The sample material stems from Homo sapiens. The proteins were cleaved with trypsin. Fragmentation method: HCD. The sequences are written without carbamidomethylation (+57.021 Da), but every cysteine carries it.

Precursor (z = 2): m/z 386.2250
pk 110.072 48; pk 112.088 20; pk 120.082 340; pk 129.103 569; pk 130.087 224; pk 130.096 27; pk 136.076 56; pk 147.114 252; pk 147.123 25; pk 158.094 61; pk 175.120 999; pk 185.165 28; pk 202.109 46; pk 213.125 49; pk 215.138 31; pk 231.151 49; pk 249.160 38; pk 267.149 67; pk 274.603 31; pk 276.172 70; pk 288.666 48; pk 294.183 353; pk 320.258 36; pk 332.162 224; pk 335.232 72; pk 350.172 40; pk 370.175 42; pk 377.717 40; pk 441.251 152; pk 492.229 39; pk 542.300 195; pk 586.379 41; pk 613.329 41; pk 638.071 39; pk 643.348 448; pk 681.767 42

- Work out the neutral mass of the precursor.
  Subtract 1.00728 from the m/z and multiply the result by 2: 770.435 Da.

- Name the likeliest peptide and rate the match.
  * KTTFFK (firm, 99%)

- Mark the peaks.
  y1 (147.114) | y2 (294.183) | y3 (441.251) | y4 (542.300) | y5 (643.348) | y1-18 (129.103) | y1-17 (130.087) | y2-18 (276.172) | b2-17 (213.125) | TTF-18 internal (332.162) | TTF internal (350.172) | imm. F (120.082)